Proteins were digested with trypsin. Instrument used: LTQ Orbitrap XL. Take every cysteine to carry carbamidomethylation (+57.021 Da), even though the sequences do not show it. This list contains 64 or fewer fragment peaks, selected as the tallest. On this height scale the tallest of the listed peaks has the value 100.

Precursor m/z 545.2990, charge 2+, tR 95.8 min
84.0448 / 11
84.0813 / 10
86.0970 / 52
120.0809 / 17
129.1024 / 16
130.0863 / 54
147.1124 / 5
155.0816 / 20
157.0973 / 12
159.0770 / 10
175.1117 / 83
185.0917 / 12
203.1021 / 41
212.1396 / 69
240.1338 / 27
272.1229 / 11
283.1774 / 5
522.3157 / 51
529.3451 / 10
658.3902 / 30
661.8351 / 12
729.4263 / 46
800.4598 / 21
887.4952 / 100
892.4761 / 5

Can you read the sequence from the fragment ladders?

The precursor sits at m/z 545.2990 with charge 2+, so the neutral mass is 1088.583 Da.

The y-ion series, read from the C-terminus, with a start of 19.018 (water plus a proton):
y(n) 529.3451: +510.3273 = a gap (residues unknown)
y(n) 658.3902: +129.0451 = E
y(n) 729.4263: +71.0361 = A
y(n) 800.4598: +71.0335 = A
y(n) 887.4952: +87.0354 = S
Intact peptide (MH+) less the final y ion: 202.10 = a gap (could be A + M, or T + T, in either order)

From these steps alone: [202.10 Da]SAAE[510.3273 Da].

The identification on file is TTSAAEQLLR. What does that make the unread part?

202.10 Da is TT, whose residues add up to 202.095.
510.3273 Da is QLLR, whose residues add up to 510.328.
Whole peptide: calculated 1088.583 Da, measured 1088.583.

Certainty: confident, 99%
Annotation: {"84.0448": "imm(E-H2O)", "86.0970": "imm(L/I)", "159.0770": "internal-SA", "185.0917": "b2-H2O", "203.1021": "b2", "272.1229": "b3-H2O", "529.3451": "y4", "658.3902": "y5", "729.4263": "y6", "800.4598": "y7", "887.4952": "y8"}